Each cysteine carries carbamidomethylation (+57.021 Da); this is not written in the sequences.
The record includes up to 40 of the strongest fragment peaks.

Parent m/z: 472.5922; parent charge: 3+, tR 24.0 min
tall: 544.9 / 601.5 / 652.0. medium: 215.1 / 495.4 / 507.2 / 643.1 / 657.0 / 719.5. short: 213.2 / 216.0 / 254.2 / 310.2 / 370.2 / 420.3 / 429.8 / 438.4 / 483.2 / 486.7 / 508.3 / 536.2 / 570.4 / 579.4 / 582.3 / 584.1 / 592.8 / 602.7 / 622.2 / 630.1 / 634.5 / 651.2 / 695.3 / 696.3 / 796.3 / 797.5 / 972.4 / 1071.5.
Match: ITLVNRPDSSGTR
Estimated confidence: 99%
Next best: n/a
Modified residues: none
Calculated mass: 1414.7528 Da
Matched intensity: 85%
Interpreted peaks:
| m/z | ion |
|---|---|
| 507.2 | y5 |
| 254.2 | y5^2+ |
| 719.5 | y7 |
| 438.4 | y8^2+ |
| 495.4 | y9^2+ |
| 544.9 | y10^2+ |
| 601.5 | y11^2+ |
| 652.0 | y12^2+ |
| 215.1 | b2 |
| 972.4 | y9-NH3 |
| 643.1 | y12-H2O^2+ |
| 310.2 | b3-H2O |
| 508.3 | y5 isotope |

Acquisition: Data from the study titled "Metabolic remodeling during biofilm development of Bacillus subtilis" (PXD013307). Species: Bacillus subtilis subsp. subtilis NCIB 3610 = ATCC 6051 = DSM 10. The sample: strain: NCIB 3610; material: pellicle biofilm cells; time: 32 h. The digesting enzyme was trypsin. The technique used to fragment the peptides was HCD. Fragment m/z values are accurate only to about 0.5.